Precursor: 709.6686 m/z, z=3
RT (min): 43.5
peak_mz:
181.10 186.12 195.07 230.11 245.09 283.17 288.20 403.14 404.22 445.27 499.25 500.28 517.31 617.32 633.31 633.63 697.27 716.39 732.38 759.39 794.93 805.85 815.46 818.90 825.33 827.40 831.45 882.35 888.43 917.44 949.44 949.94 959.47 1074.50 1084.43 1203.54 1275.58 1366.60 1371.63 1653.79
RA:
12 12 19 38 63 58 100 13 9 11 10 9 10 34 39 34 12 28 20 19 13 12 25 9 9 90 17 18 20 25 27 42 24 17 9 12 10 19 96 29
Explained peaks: 288.20 is y2+ +IR | 759.39 is y6+ | 888.43 is y7+ +E | 959.47 is y8+ +A | 1074.50 is y9+ +D | 1203.54 is y10+ +E | 1371.63 is y12+ +PA | 1653.79 is y15+ +PGK | 827.40 is y15++ | 949.44 is y17++ +PM[Oxidation] | 230.11 is b2+ +TQ | 917.44 is y17-CH4SO++ | 186.12 is internal GK | 245.09 is internal PM[Oxidation] | 283.17 is internal PGK | 949.94 is y17++ 13C
Interpretation: TQPM[Oxidation]PGKPAEDAENELDIR (0.99)
Mass error: -5.2 ppm; Backbone bonds with an ion: 9 of 18; Residues the ladder does not order: T1-Q2, P3-M4, P5-K7, P8-A9, N14-D17, I18-R19

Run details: The proteins were cleaved with trypsin. Instrument = Orbitrap Fusion Lumos; fragmentation = HCD.